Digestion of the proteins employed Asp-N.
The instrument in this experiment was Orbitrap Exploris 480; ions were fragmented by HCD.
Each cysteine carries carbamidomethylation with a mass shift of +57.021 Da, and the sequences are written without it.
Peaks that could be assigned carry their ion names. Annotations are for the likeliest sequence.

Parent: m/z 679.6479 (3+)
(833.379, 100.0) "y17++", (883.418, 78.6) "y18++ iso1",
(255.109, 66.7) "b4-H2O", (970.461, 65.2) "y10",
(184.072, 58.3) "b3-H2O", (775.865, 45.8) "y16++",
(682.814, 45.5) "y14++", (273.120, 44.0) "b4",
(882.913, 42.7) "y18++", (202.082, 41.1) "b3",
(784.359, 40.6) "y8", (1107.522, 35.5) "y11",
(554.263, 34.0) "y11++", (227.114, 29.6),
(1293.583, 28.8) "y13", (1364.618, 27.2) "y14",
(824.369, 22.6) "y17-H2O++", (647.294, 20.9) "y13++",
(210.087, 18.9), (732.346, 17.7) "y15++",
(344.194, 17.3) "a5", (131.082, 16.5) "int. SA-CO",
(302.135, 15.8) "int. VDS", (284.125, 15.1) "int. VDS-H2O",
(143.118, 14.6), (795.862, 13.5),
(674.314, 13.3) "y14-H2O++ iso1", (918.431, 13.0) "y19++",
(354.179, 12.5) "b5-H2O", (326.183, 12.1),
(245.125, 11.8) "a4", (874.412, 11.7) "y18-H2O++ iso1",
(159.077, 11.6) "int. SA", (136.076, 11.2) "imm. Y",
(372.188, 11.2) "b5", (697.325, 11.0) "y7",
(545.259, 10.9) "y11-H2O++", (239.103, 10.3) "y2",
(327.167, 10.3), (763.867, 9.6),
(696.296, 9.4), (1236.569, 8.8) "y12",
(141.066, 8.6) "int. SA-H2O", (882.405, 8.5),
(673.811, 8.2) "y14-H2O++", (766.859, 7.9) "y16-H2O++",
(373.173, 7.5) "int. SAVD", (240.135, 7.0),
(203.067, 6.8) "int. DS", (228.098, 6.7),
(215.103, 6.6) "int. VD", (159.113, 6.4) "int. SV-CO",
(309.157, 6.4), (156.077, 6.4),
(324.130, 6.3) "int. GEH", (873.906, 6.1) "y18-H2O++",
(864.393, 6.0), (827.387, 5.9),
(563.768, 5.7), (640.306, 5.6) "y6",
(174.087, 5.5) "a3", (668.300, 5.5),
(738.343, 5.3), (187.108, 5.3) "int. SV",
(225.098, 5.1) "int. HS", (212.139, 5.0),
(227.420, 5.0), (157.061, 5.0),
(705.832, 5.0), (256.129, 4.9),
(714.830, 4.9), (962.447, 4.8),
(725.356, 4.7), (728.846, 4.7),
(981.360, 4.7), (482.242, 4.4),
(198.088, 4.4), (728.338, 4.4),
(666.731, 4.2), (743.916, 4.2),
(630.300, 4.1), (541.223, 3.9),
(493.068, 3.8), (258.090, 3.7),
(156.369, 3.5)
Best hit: GGSAVDSVAGEHSVSGRSSAYG
Match confidence: 99%
PTMs: none | Molecular formula: C82H129N27O34 | Calculated mass: 2035.9195 Da | Share of listed intensity explained: 80% | Bonds covered: 14 of 21 | Precursor neutral mass: 2035.922 Da | Cleavage: one end was not made by the enzyme